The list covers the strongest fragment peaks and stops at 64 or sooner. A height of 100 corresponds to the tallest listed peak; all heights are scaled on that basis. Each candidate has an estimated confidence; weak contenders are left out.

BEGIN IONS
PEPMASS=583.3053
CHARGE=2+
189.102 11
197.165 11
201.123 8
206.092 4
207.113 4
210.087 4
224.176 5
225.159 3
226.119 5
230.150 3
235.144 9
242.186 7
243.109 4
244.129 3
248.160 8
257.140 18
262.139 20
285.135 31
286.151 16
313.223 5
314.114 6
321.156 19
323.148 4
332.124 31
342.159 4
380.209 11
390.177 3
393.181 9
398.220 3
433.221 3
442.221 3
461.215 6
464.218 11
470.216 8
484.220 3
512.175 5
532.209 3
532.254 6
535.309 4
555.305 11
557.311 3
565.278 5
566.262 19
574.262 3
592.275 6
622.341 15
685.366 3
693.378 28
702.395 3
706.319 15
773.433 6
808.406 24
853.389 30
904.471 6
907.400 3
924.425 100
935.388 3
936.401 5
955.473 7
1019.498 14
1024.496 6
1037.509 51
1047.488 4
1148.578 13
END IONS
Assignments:
- 262.139: y2+ +DK
- 393.181: y3+ +M
- 464.218: y4+ +A
- 592.275: y5+ +Q
- 706.319: y6+ +N
- 853.389: y7+ +F
- 924.425: y8+ +A
- 1037.509: y9+ +L
- 242.186: b2+ +KL
- 313.223: b3+ +A
- 702.395: b6+ +FNQ
- 773.433: b7+ +A
- 904.471: b8+ +M
- 1019.498: b9+ +D
- 244.129: y2-H2O+
- 574.262: y5-H2O+
- 907.400: y8-NH3+
- 224.176: b2-H2O+
- 225.159: b2-NH3+
- 557.311: b5-NH3+
- 685.366: b6-NH3+
- 243.109: NQ internal
- 390.177: FNQ internal
- 461.215: AFNQ internal
Sequence: KLAFNQAMDK (confident, 99%)
PTMs: none
Elemental formula: C51H84N14O15S
Precursor error: -0.1 ppm
Bond coverage: 9 of 9
Order taken from the database: none

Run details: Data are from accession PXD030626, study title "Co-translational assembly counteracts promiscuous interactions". This sample is of Saccharomyces cerevisiae origin. Protease: trypsin. Acquisition was done on Orbitrap Fusion Lumos. The software merged each recognised isotope cluster into one peak at charge 1.